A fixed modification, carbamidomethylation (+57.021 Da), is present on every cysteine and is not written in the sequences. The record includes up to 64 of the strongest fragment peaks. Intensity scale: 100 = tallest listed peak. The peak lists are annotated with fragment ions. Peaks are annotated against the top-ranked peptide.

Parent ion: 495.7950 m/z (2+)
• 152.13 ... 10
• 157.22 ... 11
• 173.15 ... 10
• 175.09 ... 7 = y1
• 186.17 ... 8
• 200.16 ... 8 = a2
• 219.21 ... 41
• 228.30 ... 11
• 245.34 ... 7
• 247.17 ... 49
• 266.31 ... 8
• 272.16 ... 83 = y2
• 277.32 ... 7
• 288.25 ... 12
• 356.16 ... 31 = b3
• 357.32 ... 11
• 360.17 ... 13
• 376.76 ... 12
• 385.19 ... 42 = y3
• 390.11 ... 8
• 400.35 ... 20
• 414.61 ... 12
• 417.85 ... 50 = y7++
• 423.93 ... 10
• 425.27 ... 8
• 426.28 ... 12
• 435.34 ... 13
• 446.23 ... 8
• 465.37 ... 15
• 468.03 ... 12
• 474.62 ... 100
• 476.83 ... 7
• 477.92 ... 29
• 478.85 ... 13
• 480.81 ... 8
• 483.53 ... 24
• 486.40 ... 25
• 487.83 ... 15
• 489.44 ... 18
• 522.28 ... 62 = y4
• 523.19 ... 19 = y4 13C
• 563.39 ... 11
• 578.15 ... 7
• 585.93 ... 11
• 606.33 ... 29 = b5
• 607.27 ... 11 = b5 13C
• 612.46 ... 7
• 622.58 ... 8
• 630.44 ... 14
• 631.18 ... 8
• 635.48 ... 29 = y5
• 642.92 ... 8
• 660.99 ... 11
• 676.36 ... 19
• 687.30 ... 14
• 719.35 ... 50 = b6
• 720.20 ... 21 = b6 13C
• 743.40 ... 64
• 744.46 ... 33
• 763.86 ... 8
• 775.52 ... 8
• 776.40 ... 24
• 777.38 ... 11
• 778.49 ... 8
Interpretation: (carb)-LAQIHIPR
How sure: 0.85
Not ruled out: something else (0.15)
Mods: carbamylation on the N-terminus
Matched intensity: 35%
Order not shown by the fragments: A2-Q3

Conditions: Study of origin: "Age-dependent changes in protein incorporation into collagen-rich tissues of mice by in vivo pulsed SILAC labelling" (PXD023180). Sample source (organism): Mus musculus. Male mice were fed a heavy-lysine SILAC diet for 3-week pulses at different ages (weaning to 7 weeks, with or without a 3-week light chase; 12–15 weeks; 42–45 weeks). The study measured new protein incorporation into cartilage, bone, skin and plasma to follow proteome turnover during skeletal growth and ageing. Conditions of this sample: treatment: pulsed SILAC heavy lysine diet. Digestion of the proteins employed trypsin. Fragmentation mode: CID. Fragment masses are of low resolution, good to about 0.5 m/z.